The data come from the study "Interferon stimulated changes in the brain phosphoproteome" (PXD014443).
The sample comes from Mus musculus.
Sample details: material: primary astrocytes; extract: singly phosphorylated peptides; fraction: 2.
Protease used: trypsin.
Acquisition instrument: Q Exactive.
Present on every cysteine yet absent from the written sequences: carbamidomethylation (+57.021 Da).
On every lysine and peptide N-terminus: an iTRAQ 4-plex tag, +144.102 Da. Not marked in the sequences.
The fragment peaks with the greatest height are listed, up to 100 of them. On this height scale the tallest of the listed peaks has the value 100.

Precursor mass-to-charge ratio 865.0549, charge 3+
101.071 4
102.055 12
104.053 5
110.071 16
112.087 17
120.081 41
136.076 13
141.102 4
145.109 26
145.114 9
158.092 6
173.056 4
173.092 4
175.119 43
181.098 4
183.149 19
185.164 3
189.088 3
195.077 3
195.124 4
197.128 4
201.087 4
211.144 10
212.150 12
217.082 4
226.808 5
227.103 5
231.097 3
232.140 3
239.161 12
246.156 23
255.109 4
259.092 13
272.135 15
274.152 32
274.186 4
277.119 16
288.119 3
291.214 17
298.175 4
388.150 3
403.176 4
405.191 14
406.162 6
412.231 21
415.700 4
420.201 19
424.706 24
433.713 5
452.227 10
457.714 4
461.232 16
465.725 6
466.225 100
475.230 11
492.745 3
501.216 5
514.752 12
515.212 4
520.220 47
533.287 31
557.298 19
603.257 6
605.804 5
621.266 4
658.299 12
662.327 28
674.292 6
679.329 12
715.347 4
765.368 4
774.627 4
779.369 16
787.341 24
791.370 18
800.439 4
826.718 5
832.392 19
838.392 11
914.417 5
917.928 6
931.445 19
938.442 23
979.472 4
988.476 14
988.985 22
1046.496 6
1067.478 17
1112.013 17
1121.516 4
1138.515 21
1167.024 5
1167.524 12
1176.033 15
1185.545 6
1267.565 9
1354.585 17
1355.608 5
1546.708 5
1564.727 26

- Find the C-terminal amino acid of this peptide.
  Arginine (R)

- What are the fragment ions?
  [(102.055, "imm E"), (104.053, "imm M"), (112.087, "imm R-NH3"), (120.081, "imm F"), (145.109, "cleaved tag"), (158.092, "y1-NH3"), (173.092, "int(TA)"), (175.119, "y1"), (183.149, "int(PL-CO)"), (189.088, "int(DT-CO)"), (201.087, "int(EA)"), (211.144, "int(PL)"), (217.082, "int(DT)"), (231.097, "int(EE-CO)"), (246.156, "a1"), (259.092, "int(EE)"), (272.135, "y2-NH3"), (274.152, "b1"), (277.119, "int(EF)"), (288.119, "int(DTA)"), (298.175, "int(PLS)"), (388.150, "int(EFE-H2O)"), (403.176, "y3-NH3"), (405.191, "b2"), (406.162, "int(EFE)"), (415.700, "b6-H2O^2"), (420.201, "y3"), (424.706, "b6^2"), (466.225, "b7-H3PO4^2"), (514.752, "b8-H3PO4^2"), (515.212, "b7^2"), (520.220, "b3"), (533.287, "y4"), (603.257, "b4-H2O"), (621.266, "b4"), (662.327, "y5"), (674.292, "b5-H2O"), (679.329, "b11-H3PO4^2"), (779.369, "b13-H3PO4^2"), (791.370, "y6"), (832.392, "precursor-H3PO4^3"), (931.445, "b7-H3PO4"), (938.442, "y7"), (988.476, "y17-H3PO4^2"), (988.985, "y17-H3PO4^2 isotope"), (1067.478, "y8"), (1138.515, "y9"), (1267.565, "y10"), (1354.585, "y11"), (1546.708, "y13-H2O"), (1564.727, "y13")]

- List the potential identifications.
  EMDTART[Phospho]PLSEAEFEEIMNR, probability 99%

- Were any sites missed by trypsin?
  It contains 1, located after R6.

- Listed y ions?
  y1, y3, y4, y5, y6, y7, y8, y9, y10, y11 and y13.

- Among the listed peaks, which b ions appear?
  b1, b2, b3, b4, b6 and b7.